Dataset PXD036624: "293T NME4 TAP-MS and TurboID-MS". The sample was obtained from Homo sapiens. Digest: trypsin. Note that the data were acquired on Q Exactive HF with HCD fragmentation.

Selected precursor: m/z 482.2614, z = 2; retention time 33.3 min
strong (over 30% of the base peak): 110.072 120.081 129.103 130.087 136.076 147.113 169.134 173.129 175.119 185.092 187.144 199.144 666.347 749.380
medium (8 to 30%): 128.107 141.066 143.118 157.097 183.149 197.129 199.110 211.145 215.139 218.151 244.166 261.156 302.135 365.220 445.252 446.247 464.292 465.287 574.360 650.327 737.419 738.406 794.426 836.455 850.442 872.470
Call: (+26.02)-TGISDVFAK
Chance of being right: 85%
PTMs: an acetaldehyde adduct on the N-terminus | Share of listed intensity explained: 41% | Backbone bonds with an ion: 7 of 8 | Protein match: Nucleolin (NCL, P19338) | Location: 325-333 | Protein's organism: Homo sapiens | Measured neutral mass: 962.508 Da
Identified fragments:
- 120.081: immonium F
- 129.103: y1-18
- 130.087: y1-17
- 147.113: y1
- 157.097: a2
- 185.092: b2
- 218.151: y2
- 302.135: internal SDV
- 365.220: y3
- 464.292: y4
- 666.347: y6
- 836.455: y8